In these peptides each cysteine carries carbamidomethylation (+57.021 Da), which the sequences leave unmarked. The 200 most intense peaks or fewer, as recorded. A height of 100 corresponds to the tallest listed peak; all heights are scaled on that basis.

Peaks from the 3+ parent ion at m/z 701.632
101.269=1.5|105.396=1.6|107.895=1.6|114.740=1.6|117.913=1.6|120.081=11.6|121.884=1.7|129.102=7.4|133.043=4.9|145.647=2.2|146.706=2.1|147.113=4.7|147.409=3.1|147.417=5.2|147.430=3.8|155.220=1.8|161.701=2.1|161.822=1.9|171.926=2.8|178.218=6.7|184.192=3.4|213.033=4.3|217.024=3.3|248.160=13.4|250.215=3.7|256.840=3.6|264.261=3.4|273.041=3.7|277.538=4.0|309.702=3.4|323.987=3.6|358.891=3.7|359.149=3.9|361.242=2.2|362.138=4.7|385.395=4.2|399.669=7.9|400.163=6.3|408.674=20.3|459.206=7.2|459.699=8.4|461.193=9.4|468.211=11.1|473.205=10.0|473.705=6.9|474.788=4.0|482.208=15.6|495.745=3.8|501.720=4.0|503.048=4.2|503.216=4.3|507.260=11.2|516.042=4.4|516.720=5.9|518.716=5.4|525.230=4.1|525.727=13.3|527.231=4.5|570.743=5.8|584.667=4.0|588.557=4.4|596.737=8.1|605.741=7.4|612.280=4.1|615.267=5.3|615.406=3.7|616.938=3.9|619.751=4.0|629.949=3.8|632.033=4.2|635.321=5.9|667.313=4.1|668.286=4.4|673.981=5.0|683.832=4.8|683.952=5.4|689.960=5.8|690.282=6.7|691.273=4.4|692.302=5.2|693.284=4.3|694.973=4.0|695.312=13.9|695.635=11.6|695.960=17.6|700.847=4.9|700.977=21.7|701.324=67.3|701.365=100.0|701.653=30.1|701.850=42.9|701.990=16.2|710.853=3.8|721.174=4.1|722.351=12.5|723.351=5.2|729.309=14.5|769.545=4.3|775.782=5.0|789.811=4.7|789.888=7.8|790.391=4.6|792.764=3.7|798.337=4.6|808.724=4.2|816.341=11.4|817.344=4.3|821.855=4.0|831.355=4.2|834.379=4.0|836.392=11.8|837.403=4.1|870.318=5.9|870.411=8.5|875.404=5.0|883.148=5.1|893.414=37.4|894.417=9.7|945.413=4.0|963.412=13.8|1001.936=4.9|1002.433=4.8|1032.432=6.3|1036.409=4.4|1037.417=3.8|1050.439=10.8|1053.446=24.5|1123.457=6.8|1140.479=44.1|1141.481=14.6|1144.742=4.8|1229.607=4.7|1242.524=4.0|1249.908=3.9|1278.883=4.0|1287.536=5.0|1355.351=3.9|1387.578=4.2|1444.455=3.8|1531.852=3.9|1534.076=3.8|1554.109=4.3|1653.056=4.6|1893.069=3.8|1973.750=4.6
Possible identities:
#1 SGRCPGNSFSCGNSQCVTK	99%
Formula: C81H131N29O31S3
Explained intensity: 43%
Order taken from the database: S1-C4, P5-G6, C16-V17
Ion assignments: 120.081 imm F, 129.102 y(1)-H2O, 133.043 imm C(cam), 147.113 y(1), 248.160 y(2), 399.669 b(8)-H2O 2+, 400.163 b(8)-NH3 2+, 408.674 b(8) 2+, 461.193 b(4), 473.205 b(9)-H2O 2+, 473.705 b(9)-H2O 2+ iso1, 482.208 b(9) 2+, 507.260 y(4), 516.720 b(10)-H2O 2+, 518.716 y(9)-NH3 2+, 525.727 b(10) 2+, 527.231 y(9) 2+, 570.743 y(10) 2+, 596.737 b(11)-H2O 2+, 605.741 b(11) 2+, 615.267 b(6), 635.321 y(5), 691.273 b(13) 2+, 695.635 prec-H2O 3+, 695.960 prec-NH3 3+, 722.351 y(6), 723.351 y(6) iso1, 729.309 b(7), 789.811 b(15)-H2O 2+, 798.337 b(8)-H2O, 816.341 b(8), 817.344 b(8) iso1, 821.855 y(15) 2+, 836.392 y(7), 837.403 y(7) iso1, 870.318 b(16)-NH3 2+, 875.404 y(8)-H2O, 893.414 y(8), 894.417 y(8) iso1, 963.412 b(9), 1032.432 b(10)-H2O, 1036.409 y(9)-NH3, 1037.417 y(9)-NH3 iso1, 1050.439 b(10), 1053.446 y(9), 1123.457 y(10)-NH3, 1140.479 y(10), 1141.481 y(10) iso1, 1287.536 y(11)

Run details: Sample conditions: run type: standard. Fragmentation: HCD. The sample consists of synthetic peptides.